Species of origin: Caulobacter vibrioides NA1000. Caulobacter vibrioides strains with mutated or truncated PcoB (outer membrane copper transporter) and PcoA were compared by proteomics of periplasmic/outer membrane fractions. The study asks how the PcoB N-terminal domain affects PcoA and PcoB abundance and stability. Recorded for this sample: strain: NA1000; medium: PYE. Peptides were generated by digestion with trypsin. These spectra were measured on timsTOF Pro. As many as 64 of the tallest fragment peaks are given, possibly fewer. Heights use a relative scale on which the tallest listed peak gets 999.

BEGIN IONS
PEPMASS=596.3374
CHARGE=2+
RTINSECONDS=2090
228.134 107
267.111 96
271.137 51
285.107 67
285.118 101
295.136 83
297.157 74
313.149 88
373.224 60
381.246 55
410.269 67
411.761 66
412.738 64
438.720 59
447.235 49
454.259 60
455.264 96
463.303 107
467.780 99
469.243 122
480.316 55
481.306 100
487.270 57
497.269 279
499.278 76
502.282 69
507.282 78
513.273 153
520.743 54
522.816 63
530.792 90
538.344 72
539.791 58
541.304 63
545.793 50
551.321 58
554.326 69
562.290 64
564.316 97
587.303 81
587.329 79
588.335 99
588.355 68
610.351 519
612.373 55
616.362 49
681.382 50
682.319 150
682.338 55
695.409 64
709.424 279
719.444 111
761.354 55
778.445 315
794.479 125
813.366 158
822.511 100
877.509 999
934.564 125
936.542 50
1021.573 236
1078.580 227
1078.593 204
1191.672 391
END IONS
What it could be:
#1 IGSGPAVIVIHE | 99%
Molecular formula: C54H90N14O16
Calculated monoisotopic mass: 1190.6659 Da
Error: -4.8 ppm
Matched intensity: 53%
Backbone bonds with an ion: 10 of 11
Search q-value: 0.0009
From protein: Esterase lipase family protein (CCNA_00037, A0A0H3C2K6)
Protein positions: 27-38
Taxon: Caulobacter vibrioides
Specificity: one end was not made by the enzyme
Order not shown by the fragments: P5-A6
Peak identities: 267.111: y2-H2O, 285.118: y2, 297.157: b4-H2O, 313.149: int. SGPA, 463.303: int. IVIH, 467.780: y9²⁺, 480.316: int. PAVIV, 497.269: y4, 502.282: y10-H2O²⁺, 522.816: b11²⁺, 530.792: y11-H2O²⁺, 539.791: y11²⁺, 564.316: b7-H2O, 587.329: prec-H2O²⁺, 610.351: y5, 695.409: b8, 709.424: y6, 794.479: b9, 877.509: y8, 1021.573: y10, 1078.593: y11, 1191.672: prec